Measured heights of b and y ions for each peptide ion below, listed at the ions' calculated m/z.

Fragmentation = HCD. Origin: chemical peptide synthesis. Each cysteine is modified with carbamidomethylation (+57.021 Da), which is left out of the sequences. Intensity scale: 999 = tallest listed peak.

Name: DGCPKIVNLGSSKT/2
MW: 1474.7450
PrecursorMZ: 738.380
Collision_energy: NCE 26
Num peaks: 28
120.066 20 y1
248.160 170 y2
333.086 270 b3
335.193 100 y3
422.225 50 y4
430.139 10 b4
479.246 140 y5
499.260 40 b9²⁺
527.771 40 b10²⁺
558.234 20 b5
571.287 20 b11²⁺
572.340 519 y11²⁺
592.330 60 y6
652.356 150 y12²⁺
671.318 180 b6
678.851 180 b13²⁺
680.866 999 y13²⁺
706.373 120 y7
770.387 180 b7
805.441 170 y8
884.429 130 b8
918.525 130 y9
997.514 140 b9
1046.620 30 y10
1054.535 90 b10
1141.567 130 b11
1143.673 300 y11
1228.599 200 b12

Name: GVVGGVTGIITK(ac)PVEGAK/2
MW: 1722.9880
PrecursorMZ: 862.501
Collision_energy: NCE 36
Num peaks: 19
147.113 40 y1
157.097 130 b2
218.150 20 y2
256.166 50 b3
275.171 120 y3
313.187 50 b4
370.208 140 b5
404.214 180 y4
469.277 30 b6
503.282 30 y5
600.335 999 y6
627.346 10 b8
740.430 10 b9
770.441 160 y7
871.488 200 y8
984.572 190 y9
1097.656 40 y10
1154.678 100 y11
1255.726 110 y12

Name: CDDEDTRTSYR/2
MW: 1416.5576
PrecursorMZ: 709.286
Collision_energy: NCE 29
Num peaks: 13
175.119 170 y1
276.065 70 b2
391.092 40 b3
392.209 999 y6²⁺
449.723 120 y7²⁺
514.244 609 y8²⁺
526.262 100 y4
571.757 879 y9²⁺
635.161 100 b5
783.411 90 y6
892.310 80 b7
1080.390 30 b9
1243.453 90 b10

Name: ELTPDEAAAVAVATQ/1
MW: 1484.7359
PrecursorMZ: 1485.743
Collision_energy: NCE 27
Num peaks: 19
248.124 40 y2
319.161 30 y3
344.182 20 b3
418.230 40 y4
489.267 40 y5
588.335 70 y6
659.372 60 y7
685.304 50 b6
730.409 40 y8
756.341 140 b7
827.378 290 b8
898.415 609 b9
997.484 999 b10
1068.521 879 b11
1142.569 150 y12
1167.589 639 b12
1238.626 310 b13
1243.616 40 y13
1339.674 120 b14

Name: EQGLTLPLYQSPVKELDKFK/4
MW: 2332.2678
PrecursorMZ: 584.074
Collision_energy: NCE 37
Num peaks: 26
147.113 300 y1
258.108 190 b2
294.181 639 y2
315.130 130 b3
422.276 430 y3
428.214 100 b4
454.266 140 y7²⁺
529.262 290 b5
537.303 160 y4
552.327 210 y9²⁺
564.650 410 y14³⁺
595.843 400 y10²⁺
642.346 370 b6
650.387 220 y5
659.872 180 y11²⁺
739.398 20 b7
741.404 999 y12²⁺
779.430 310 y6
797.946 549 y13²⁺
846.472 759 y14²⁺
907.525 270 y7
1006.593 100 y8
1103.646 599 y9
1190.678 440 y10
1318.737 80 y11
1481.800 80 y12

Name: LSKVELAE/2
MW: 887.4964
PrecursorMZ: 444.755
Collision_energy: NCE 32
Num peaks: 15
148.060 999 y1
201.123 80 b2
219.098 400 y2
279.168 20 b5²⁺
329.218 60 b3
332.182 30 y3
335.710 20 b6²⁺
428.287 90 b4
461.224 20 y4
557.329 350 b5
560.293 10 y5
670.413 210 b6
688.388 110 y6
741.451 70 b7
775.420 240 y7

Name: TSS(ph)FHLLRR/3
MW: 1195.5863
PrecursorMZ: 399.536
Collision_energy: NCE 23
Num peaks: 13
175.119 90 y1
189.087 330 b2
222.656 20 y3²⁺
279.198 110 y4²⁺
347.727 270 y5²⁺
356.085 20 b3
421.261 689 y6²⁺
444.304 30 y3
504.761 999 y7²⁺
511.745 10 b8²⁺
548.277 539 y8²⁺
557.388 20 y4
640.213 10 b5

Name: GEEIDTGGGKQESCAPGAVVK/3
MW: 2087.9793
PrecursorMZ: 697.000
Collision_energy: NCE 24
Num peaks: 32
147.113 20 y1
187.071 360 b2
246.181 30 y2
285.684 30 y6²⁺
316.114 470 b3
345.250 10 y3
429.198 120 b4
444.734 20 y9²⁺
544.225 70 b5
570.361 270 y6
573.285 10 y11²⁺
601.270 40 b12²⁺
637.332 20 y12²⁺
641.398 100 y7
644.786 40 b13²⁺
645.273 80 b6
665.843 50 y13²⁺
694.354 150 y14²⁺
702.294 30 b7
722.864 480 y15²⁺
724.802 20 b14²⁺
760.320 30 b15²⁺
773.388 420 y16²⁺
801.429 90 y8
830.902 999 y17²⁺
887.444 340 y18²⁺
888.461 240 y9
944.432 20 b10
951.965 170 y19²⁺
1017.503 30 y10
1145.562 20 y11
1201.533 10 b12

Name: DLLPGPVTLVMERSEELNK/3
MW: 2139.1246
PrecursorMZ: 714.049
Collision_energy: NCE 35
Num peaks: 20
147.113 260 y1
229.118 959 b2
261.156 140 y2
342.202 120 b3
374.240 70 y3
503.282 30 y4
568.274 20 y9²⁺
617.808 20 y10²⁺
674.350 50 y11²⁺
724.874 150 y12²⁺
774.409 70 y13²⁺
822.935 240 y14²⁺
851.446 330 y15²⁺
875.458 30 y7
899.972 999 y16²⁺
956.514 60 y17²⁺
1135.541 70 y9
1234.610 50 y10
1347.694 40 y11
1448.741 30 y12